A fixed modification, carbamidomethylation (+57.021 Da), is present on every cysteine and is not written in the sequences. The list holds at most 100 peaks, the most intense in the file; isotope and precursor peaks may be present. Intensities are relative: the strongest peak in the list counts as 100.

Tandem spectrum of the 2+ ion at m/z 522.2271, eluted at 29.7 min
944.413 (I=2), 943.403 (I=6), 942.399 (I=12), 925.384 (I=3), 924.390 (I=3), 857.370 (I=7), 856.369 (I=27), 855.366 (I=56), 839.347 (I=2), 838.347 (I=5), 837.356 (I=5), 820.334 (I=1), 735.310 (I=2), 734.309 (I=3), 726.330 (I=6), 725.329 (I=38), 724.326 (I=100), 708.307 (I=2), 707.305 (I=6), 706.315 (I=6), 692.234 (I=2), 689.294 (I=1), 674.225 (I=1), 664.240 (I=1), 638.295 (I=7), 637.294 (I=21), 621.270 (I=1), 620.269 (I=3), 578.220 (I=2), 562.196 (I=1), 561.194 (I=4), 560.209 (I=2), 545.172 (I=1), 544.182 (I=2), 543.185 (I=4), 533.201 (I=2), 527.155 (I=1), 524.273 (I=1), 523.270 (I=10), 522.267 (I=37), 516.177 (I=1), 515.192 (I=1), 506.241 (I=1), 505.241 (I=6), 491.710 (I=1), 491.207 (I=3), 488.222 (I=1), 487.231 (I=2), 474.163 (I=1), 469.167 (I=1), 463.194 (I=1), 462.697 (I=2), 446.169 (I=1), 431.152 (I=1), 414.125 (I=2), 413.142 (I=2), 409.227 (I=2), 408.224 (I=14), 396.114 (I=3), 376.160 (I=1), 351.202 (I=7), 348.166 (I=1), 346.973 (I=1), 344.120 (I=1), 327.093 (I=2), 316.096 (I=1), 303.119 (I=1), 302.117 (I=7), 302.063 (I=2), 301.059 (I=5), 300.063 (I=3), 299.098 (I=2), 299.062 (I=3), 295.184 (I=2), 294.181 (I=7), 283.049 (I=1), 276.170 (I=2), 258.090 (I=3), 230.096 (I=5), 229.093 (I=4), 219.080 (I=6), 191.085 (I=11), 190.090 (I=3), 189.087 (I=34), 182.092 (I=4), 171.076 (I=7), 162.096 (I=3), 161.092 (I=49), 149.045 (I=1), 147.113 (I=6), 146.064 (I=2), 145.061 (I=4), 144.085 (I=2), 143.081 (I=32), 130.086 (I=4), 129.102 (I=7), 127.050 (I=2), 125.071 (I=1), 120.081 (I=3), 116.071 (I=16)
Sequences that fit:
1. TSMSDNGGFK, probability 0.99
Formula: C42H66N12O17S | Intensity explained: 72% | Cleavages seen: 8 of 9 | Protein: U5 small nuclear ribonucleoprotein TSSC4 (TSSC4, Q9Y5U2) | Position in protein: 114-123 | Protein's organism: Homo sapiens | Neutral mass: 1042.440 Da
Ions assigned: y7 (724.33) | y8 (855.37) | a2 (161.09) | y7 M+1 (725.33) | b2 (189.09) | y8 M+1 (856.37) | y6 (637.29) | y4 (408.22) | y9 (942.40) | internal-SM-CO (191.09) | y8 M+2 (857.37) | y2 (294.18) | b3-H2O (302.12) | b2-H2O (171.08) | y3 (351.20) | y1-H2O (129.10) | y6 M+1 (638.30) | y7-NH3 (707.31) | y9 M+1 (943.40) | internal-SM (219.08) | y7 M+2 (726.33) | y7-H2O (706.32) | y5-NH3 (505.24) | y1 (147.11) | y8-H2O (837.36) | y8-NH3 (838.35) | y1-NH3 (130.09) | internal-NGG (229.09) | y9-H2O (924.39) | Imm-F (120.08) | a2 M+1 (162.10) | y6-NH3 (620.27) | b2 M+1 (190.09) | y4 M+1 (409.23) | y7-NH3 M+1 (708.31) | y9-H2O^2+ (462.70) | y2-H2O (276.17) | y8-NH3 M+1 (839.35) | y9 M+2 (944.41) | y2 M+1 (295.18) | y5-NH3 M+1 (506.24) | internal-NGGF (376.16) | y9-H2O^2+ M+1 (463.19) | b3-H2O M+1 (303.12) | y6-NH3 M+1 (621.27) | internal-DNGG (344.12)

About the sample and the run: Taxon: Homo sapiens. Fragmentation type: HCD.